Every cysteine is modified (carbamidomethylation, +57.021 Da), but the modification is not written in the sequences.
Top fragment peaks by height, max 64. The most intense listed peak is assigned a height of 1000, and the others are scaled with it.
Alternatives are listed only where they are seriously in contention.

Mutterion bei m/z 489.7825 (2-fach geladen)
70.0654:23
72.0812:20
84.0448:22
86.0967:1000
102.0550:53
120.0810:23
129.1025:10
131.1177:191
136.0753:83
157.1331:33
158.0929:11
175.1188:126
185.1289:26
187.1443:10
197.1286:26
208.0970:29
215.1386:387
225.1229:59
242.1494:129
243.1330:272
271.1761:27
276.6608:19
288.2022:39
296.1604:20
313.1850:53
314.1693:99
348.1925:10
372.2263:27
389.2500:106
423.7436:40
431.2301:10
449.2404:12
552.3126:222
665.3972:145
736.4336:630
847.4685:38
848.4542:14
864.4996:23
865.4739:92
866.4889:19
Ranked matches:
- LQ(+0.98)ALYTIR - confident, 99%
Mods: deamidation on Q2
Calculated monoisotopic mass: 977.5546 Da
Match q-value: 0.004
Organism: Homo sapiens
Observed mass: 977.550 Da
Order taken from the database: none
Ion assignments: 86.0967 L/I immonium, 736.4336 y6, 215.1386 a2, 243.1330 b2, 552.3126 y4, 665.3972 y5, 175.1188 y1, 389.2500 y3, 314.1693 b3, 865.4739 y7, 136.0753 Y immonium, 225.1229 b2-H2O, 288.2022 y2, 847.4685 y7-H2O, 157.1331 int. AL-CO, 271.1761 y2-NH3, 372.2263 y3-NH3, 185.1289 int. AL, 296.1604 b3-H2O, 276.6608 y4²⁺, 848.4542 y7-NH3, 449.2404 int. ALYT, 158.0929 y1-NH3, 348.1925 int. ALY

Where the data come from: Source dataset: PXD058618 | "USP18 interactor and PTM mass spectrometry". The sample originates from Homo sapiens. Experimental condition: strain: HEK293T; material: cells (immunoprecipitate gel band); extract: anti-FLAG immunoprecipitation. Proteins were cut into peptides with trypsin. Acquisition details: instrument Q Exactive HF, fragmentation HCD.